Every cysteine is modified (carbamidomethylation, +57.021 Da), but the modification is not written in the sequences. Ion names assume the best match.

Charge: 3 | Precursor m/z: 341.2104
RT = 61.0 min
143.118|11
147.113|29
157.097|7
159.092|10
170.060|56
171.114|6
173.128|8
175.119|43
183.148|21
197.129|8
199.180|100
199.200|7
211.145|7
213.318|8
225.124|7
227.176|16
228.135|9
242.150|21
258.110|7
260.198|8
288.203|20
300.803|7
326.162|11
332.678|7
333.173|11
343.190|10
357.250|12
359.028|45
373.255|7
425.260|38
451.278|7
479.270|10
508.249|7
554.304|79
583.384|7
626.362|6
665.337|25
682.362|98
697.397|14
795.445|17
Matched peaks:
y1+ +R	175.119
y2+ +I	288.203
y3+ +H	425.260
y4+ +E	554.304
y5+ +Q	682.362
y6+ +L	795.445
b2+ +IL	227.176
y5-NH3+	665.337
y5-H2O++	332.678
y5-NH3++	333.173
a2+	199.180
LQ internal	242.150
QE internal	258.110
LQEH internal	508.249
Assignment: ILLQEHIR, probability 99%
Modifications: none
Theoretical neutral mass: 1020.6080 Da
Measured neutral mass: 1020.609 Da

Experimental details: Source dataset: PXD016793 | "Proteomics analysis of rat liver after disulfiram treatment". Species sampled: Rattus norvegicus. Sample details: strain: Sprague-Dawley; material: liver; treatment: none (standard diet alone); dose: 0 mg/kg body weight; medium: standard diet; time: 12 weeks. The proteins underwent trypsin digestion. These are HCD spectra acquired on Q Exactive.